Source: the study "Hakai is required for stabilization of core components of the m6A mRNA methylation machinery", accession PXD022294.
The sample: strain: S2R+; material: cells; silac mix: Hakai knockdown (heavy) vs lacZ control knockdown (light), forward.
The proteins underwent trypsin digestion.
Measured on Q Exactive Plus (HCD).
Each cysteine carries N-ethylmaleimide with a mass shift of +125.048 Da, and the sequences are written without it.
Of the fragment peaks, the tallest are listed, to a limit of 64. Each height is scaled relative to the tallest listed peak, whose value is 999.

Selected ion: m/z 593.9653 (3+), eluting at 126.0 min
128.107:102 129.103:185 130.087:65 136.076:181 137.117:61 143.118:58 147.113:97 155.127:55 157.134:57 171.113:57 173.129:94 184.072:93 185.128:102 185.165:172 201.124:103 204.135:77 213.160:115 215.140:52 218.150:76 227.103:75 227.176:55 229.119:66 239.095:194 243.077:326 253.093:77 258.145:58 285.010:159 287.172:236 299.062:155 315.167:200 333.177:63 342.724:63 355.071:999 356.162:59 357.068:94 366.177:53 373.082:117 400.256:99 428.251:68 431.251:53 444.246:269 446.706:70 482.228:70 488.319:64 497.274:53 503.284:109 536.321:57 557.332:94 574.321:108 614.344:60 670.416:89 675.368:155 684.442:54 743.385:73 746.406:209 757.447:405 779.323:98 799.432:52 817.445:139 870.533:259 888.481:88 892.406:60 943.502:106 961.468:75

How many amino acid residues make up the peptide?
18 residues long.

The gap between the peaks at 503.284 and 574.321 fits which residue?
The gap amounts to 71.037; the matching residue is alanine (A) at residue mass 71.037.

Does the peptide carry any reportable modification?
The answer is no.

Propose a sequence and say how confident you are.
FNDTTEALAAATAAVEGK (0.99)

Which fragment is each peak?
- 129.103: y1-H2O
- 130.087: y1-NH3
- 147.113: y1
- 204.135: y2
- 315.167: y3-H2O
- 333.177: y3
- 503.284: y5
- 574.321: y6
- 675.368: y7
- 746.406: y8
- 779.323: b7
- 799.432: y9-H2O
- 817.445: y9
- 888.481: y10
- 892.406: b8

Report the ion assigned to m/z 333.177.
The peak at m/z 333.177 is y3: the last 3 residues (EGK), charge 1+.

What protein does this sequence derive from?
Nucleolar protein 58 (nop5, Q9VM69), residues 50 to 67; it is shared, with other genes numbering 1.

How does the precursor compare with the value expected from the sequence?
The theoretical m/z is 593.9635, which gives an error of +3.0 ppm.

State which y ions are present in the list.
y1, y2, y3, y5, y6, y7, y8, y9 and y10.